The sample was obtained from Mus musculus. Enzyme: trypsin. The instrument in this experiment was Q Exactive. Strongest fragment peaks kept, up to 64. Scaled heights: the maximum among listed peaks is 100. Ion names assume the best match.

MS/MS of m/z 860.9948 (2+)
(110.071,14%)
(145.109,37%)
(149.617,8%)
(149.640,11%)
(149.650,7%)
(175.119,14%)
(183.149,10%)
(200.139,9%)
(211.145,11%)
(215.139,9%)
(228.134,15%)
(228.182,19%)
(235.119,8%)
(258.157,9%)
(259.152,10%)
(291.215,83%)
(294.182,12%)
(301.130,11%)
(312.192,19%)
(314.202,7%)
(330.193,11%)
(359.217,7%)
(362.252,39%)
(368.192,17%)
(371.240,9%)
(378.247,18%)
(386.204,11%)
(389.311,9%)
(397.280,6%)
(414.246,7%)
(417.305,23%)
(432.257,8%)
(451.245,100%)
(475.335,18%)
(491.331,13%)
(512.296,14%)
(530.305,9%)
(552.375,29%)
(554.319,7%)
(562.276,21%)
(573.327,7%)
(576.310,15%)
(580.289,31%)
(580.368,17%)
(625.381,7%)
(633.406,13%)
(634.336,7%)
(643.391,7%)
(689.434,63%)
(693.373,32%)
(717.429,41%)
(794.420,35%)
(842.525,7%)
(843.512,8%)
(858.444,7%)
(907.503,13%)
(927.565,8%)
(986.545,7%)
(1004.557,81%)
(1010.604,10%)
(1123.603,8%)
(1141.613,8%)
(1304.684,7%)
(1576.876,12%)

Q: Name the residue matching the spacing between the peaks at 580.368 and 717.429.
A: The interval measures 137.061 and matches histidine (H), residue mass 137.059.

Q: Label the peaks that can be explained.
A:
- 291.215: y1
- 451.245: y2
- 580.289: y3
- 693.373: y4
- 794.420: y5
- 907.503: y6
- 1004.557: y7
- 1141.613: y8
- 1304.684: y9
- 417.305: b1
- 580.368: b2
- 717.429: b3
- 927.565: b5
- 562.276: y3-18
- 986.545: y7-18
- 1123.603: y8-18
- 1010.604: b6-18
- 389.311: a1
- 552.375: a2
- 689.434: a3
- 183.149: int. PL-28
- 211.145: int. PL
- 215.139: int. LT
- 235.119: int. HP
- 294.182: int. PLT-18
- 301.130: int. YH
- 312.192: int. PLT
- 554.319: int. PLTLE
- 110.071: imm. H
- 145.109: whole tag

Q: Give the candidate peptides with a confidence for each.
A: [+144.1021]-K[+144.1021]YHPLTLEC[+57.0215]K[+144.1021]
Estimated probability: 99%

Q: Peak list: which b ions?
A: b1, b2, b3 and b5.

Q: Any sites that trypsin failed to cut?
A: The enzyme failed to cut after K1, giving a count of 1.

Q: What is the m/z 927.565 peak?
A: m/z 927.565 is b5: the first 5 residues (KYHPL), charge 1+.